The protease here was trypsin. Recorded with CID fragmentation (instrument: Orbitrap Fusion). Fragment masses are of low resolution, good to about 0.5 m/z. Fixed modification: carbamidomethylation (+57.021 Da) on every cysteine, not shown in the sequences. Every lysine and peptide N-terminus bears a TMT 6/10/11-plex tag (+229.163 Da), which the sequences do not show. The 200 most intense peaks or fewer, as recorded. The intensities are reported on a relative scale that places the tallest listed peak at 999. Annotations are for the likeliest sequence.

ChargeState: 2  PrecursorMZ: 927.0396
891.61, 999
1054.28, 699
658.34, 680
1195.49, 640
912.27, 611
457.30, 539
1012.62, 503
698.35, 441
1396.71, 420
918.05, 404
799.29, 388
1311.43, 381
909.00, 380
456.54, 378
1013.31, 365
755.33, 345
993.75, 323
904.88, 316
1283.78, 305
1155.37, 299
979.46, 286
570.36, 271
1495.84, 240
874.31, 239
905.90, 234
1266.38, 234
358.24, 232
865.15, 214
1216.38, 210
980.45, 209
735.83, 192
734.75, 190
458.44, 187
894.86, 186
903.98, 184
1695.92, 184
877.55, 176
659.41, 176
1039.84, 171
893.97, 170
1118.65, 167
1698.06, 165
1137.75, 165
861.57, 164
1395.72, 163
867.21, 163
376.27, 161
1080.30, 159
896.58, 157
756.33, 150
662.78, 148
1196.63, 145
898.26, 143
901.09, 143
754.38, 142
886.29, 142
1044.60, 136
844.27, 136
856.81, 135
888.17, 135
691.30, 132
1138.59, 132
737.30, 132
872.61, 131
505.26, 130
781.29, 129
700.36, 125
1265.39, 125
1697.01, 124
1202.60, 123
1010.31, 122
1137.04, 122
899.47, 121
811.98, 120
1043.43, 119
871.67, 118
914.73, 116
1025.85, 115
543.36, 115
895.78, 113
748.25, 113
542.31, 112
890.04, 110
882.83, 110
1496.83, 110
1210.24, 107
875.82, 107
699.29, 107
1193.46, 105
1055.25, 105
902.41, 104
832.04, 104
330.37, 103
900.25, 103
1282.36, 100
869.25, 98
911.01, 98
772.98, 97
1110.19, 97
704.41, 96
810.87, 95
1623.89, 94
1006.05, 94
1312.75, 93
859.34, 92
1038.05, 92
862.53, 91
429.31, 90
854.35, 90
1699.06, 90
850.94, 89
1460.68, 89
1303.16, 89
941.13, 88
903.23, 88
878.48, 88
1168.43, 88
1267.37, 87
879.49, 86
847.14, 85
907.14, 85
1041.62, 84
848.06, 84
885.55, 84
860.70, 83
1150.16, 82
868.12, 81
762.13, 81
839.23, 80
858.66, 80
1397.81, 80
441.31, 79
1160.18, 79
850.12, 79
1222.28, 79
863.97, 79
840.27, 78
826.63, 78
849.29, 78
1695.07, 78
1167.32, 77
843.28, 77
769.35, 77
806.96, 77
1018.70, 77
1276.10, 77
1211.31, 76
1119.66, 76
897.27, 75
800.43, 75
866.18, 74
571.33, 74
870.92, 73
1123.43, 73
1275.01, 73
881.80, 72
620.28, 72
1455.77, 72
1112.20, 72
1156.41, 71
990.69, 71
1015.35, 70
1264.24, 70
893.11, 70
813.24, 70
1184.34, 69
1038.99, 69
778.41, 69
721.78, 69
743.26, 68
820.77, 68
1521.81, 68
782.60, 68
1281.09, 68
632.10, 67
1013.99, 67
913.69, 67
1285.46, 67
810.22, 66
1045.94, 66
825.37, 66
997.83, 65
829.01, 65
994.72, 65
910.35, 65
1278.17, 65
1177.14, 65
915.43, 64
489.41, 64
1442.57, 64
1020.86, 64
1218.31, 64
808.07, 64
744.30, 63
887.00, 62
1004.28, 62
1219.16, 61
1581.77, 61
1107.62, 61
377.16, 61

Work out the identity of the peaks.
  658.34 y6
  844.27 y8
  1054.28 y10
  1155.37 y11
  1283.78 y12
  1396.71 y13
  1495.84 y14
  358.24 b1
  457.30 b2
  570.36 b3
  698.35 b4
  799.29 b5
  896.58 b6
  1195.49 b9
  1395.72 b11
  781.29 b5-H2O
  429.31 a2
  542.31 a3
  918.05 precursor-H2O^2+
  458.44 b2 isotope
  659.41 y6 isotope
  699.29 b4 isotope
  800.43 b5 isotope
  1055.25 y10 isotope
  1156.41 y11 isotope
  1196.63 b9 isotope
  1397.81 y13 isotope
  1496.83 y14 isotope

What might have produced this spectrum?
QVIQTPLADSLPVSR
Match confidence: 99%

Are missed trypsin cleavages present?
Zero missed sites.

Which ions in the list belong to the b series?
b1, b2, b3, b4, b5, b6, b9 and b11.

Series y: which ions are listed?
y6, y8, y10, y11, y12, y13 and y14.